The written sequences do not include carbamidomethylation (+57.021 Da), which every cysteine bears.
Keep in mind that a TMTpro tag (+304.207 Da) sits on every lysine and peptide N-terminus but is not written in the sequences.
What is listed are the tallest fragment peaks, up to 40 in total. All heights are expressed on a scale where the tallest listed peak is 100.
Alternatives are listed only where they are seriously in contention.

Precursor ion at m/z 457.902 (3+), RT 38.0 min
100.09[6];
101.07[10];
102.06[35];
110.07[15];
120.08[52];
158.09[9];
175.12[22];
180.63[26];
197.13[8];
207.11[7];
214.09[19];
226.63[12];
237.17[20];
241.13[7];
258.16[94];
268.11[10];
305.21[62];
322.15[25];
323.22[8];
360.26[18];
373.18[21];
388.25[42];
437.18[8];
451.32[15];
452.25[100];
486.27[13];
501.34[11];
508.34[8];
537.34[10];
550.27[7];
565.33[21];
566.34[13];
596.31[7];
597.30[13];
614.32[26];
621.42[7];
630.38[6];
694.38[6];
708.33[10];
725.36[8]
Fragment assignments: y1 +R (175.12), y2 +M[Oxidation] (322.15), y3 +D (437.18), y4 +L (550.27), b1 +M[Oxidation] (452.25), b2 +L (565.33), b3 +E (694.38), y1-NH3 (158.09), y2-CH4SO (258.16), y3-CH4SO (373.18), y4-CH4SO (486.27), y5-CH4SO (614.32), b2-CH4SO (501.34), b3-CH4SO (630.38), a2 (537.34), imm(Q) (101.07), imm(E) (102.06), cleaved tag (305.21)
Peptide matches: {"M[Oxidation]LEQLDM[Oxidation]R": "99%"}
Mods: oxidation on M1 and oxidation on M7 | Calculated mass: 1370.6859 Da | Matched intensity: 59% | Cleavages seen: 7 of 7 | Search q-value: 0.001 | Observed mass: 1370.684 Da

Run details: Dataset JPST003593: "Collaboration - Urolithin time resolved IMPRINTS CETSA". This sample is of Homo sapiens origin. Experimental condition: strain: HEK293; material: cells; fraction: 8. The digesting enzyme was trypsin. Peptides were fragmented with HCD and the spectra were recorded on Q Exactive.